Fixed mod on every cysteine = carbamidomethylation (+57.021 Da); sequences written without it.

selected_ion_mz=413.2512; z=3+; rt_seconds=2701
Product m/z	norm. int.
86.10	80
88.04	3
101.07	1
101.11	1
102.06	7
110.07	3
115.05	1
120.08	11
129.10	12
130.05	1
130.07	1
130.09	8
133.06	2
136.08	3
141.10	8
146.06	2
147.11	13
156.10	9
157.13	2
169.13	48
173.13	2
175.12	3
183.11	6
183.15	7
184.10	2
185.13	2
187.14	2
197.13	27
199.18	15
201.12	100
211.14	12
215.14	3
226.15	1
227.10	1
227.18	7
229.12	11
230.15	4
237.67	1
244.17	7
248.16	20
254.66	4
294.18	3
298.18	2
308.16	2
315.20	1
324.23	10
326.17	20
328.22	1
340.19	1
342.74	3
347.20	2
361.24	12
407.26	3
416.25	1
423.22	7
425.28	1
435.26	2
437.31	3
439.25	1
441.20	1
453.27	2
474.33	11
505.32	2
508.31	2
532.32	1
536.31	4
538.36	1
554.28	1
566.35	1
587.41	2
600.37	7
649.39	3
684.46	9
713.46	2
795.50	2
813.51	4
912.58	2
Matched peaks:
147.11: y1 +K
248.16: y2 +T
361.24: y3 +I
474.33: y4 +I
237.67: y4^2
587.41: y5 +I
684.46: y6 +P
342.74: y6^2
813.51: y7 +E
912.58: y8 +V
505.32: y9^2 +P
229.12: b2 +DI
326.17: b3 +P
554.28: b5 +VE
129.10: y1-H2O
130.09: y1-NH3
230.15: y2-H2O
795.50: y7-H2O
308.16: b3-H2O
88.04: a1
201.12: a2
298.18: a3
169.13: int(PV-CO)
183.15: int(IP-CO)
187.14: int(IT-CO)
197.13: int(PV)
199.18: int(II-CO)
211.14: int(IP)
215.14: int(IT)
227.10: int(EP)
227.18: int(II)
324.23: int(PII)
328.22: int(IIT)
340.19: int(EPI)
423.22: int(PVEP)
437.31: int(PIII)
439.25: int(IPVE)
453.27: int(EPII)
536.31: int(PVEPI)
538.36: int(PIIIT)
649.39: int(PVEPII)
86.10: immonium L/I
101.11: immonium K
102.06: immonium E
Shortlist:
#1 DIPVEPIIITK (confidence 0.99)
Modified residues: none; Chemical formula: C58H100N12O17; Theoretical neutral mass: 1236.7329 Da; Error: -0.9 ppm; Bonds covered: 9 of 10; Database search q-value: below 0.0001; Source protein: Peptidyl-prolyl cis-trans isomerase (rotA, B6EIB9); Location: 170-180; Species: Aliivibrio salmonicida; Measured neutral mass: 1236.732 Da

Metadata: The material is from Aliivibrio salmonicida LFI1238. The sample: strain: LFI1238; medium: minimal medium with 1% beta-chitin as sole carbon source; time: mid-exponential phase. The sample was digested using trypsin. The instrument in this experiment was Q Exactive; ions were fragmented by HCD.